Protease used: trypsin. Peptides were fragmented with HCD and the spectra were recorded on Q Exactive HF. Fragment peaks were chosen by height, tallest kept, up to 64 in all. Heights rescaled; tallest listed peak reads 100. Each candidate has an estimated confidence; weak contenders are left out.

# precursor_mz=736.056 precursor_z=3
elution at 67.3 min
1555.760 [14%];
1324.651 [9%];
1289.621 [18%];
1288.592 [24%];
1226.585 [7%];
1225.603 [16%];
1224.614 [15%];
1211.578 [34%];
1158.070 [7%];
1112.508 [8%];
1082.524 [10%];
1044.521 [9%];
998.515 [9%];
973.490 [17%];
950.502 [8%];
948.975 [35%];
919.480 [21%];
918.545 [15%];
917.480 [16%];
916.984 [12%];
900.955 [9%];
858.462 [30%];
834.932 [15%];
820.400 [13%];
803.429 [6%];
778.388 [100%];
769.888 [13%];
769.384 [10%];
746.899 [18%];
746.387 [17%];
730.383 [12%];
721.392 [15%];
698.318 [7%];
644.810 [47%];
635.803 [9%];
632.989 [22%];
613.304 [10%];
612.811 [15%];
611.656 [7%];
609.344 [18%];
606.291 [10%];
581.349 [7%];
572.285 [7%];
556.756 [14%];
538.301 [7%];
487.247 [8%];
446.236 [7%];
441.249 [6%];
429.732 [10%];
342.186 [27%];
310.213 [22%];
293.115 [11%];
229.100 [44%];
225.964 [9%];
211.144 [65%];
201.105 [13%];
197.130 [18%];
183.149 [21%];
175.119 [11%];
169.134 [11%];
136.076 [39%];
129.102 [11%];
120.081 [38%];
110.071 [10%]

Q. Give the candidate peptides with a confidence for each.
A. IPVPMLPGLPM(ox)AN(deam)HGNYIVR
Confidence: 95%

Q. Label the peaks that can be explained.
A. 110.071 imm H, 136.076 imm Y, 169.134 internal PV-CO, 175.119 y1, 183.149 a2, 197.130 internal PV, 201.105 internal PM-CO, 211.144 b2, 229.100 internal PM, 310.213 b3, 342.186 internal PML, 429.732 y7(2+), 487.247 y8(2+), 538.301 b5, 609.344 internal PMLPGL, 612.811 y11-CH4SO(2+), 632.989 y17(3+), 644.810 y11(2+), 721.392 y6, 730.383 precursor-NH3(3+), 746.387 y14-CH4SO(2+), 778.388 y14(2+), 820.400 b16-NH3(2+), 834.932 y15(2+), 858.462 y7, 918.545 b9, 948.975 y17(2+), 973.490 y8, 998.515 y18(2+), 1044.521 y9, 1224.614 y11-CH4SO, 1288.592 y11, 1555.760 y14